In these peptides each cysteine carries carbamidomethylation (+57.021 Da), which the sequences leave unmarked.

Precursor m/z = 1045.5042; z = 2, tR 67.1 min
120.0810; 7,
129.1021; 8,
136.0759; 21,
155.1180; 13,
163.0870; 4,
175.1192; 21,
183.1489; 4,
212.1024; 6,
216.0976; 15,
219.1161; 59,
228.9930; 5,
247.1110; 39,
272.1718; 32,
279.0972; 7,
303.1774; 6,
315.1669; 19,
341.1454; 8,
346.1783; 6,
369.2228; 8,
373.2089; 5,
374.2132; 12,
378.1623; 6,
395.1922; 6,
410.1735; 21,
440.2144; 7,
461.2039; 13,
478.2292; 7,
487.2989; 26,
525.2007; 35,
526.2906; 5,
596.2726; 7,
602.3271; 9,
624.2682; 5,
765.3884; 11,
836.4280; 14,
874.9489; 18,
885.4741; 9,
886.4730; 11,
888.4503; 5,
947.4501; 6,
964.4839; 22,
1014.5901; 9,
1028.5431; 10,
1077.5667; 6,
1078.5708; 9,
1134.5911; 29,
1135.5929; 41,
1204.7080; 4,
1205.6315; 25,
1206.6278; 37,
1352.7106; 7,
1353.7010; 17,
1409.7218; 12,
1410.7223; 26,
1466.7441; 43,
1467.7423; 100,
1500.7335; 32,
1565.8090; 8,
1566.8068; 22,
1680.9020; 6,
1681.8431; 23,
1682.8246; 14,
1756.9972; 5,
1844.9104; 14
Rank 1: M(ox)VYDVGGFAGIQAYDLAQR - 0.99
Modifications: oxidation on M1 | Theoretical neutral mass: 2088.9939 Da | Error: -0.0 ppm | Intensity explained: 53% | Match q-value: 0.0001 | Precursor neutral mass: 2088.994 Da
Interpreted peaks:
219.12 a2
1466.74 y14
1135.59 y10 iso1
247.11 b2
1206.63 y11 iso1
525.20 b4
1134.59 y10
487.30 y4
1205.63 y11
964.48 y8
136.08 immonium Y
410.17 b3
175.12 y1
836.43 y7
461.20 b4-64
1409.72 y13
374.21 y3
765.39 y6
602.33 y5
1565.81 y15
596.27 a5
1352.71 y12
279.10 internal YD
120.08 immonium F
303.18 y2
947.45 y8-17
1077.57 y9
346.18 b3-64
624.27 b5

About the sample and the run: Conditions of this sample: organism: Metallosphaera javensis; material: whole cells; treatment: none (host monoculture). Proteolysis was carried out with trypsin. The measurements used Orbitrap Exploris 480 as the mass spectrometer and HCD for fragmentation.